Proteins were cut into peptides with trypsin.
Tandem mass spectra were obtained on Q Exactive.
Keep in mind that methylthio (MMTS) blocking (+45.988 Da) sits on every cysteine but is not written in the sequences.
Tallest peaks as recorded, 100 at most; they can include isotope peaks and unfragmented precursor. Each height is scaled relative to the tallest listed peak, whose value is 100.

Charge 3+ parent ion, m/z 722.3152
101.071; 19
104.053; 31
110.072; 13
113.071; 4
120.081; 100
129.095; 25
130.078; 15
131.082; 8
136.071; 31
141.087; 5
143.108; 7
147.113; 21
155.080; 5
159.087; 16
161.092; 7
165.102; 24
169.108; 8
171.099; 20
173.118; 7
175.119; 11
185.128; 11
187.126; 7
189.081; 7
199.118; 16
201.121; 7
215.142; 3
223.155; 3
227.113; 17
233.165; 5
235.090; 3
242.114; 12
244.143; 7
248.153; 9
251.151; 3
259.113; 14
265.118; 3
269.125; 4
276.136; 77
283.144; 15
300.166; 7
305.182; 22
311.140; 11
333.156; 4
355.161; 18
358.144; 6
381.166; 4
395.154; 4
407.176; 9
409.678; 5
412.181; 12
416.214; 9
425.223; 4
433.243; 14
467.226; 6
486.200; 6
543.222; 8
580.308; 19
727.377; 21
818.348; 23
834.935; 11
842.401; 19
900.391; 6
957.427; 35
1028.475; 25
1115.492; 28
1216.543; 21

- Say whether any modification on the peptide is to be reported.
  None to report.

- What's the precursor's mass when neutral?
  Subtract 1.00728 from the m/z and multiply the result by 3: 2163.924 Da.

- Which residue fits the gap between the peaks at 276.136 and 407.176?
  A residue mass of 131.040, that of methionine (M), matches the observed gap of 131.040.

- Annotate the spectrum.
  147.113 is y1 | 305.182 is y3 | 433.243 is y4 | 580.308 is y5 | 727.377 is y6 | 842.401 is y7 | 957.427 is y8 | 1028.475 is y9 | 1115.492 is y10 | 1216.543 is y11 | 276.136 is b2 | 407.176 is b3 | 818.348 is b7 | 416.214 is y4-NH3 | 259.113 is b2-NH3 | 333.156 is internal FQG | 355.161 is internal PEQ | 358.144 is internal MPE | 412.181 is internal PEQG | 486.200 is internal QMPE | 543.222 is internal PEQGM | 101.071 is imm Q | 104.053 is imm M | 120.081 is imm F

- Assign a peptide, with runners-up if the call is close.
  FQMPEQGMTSADDFFQGTK
Confidence: high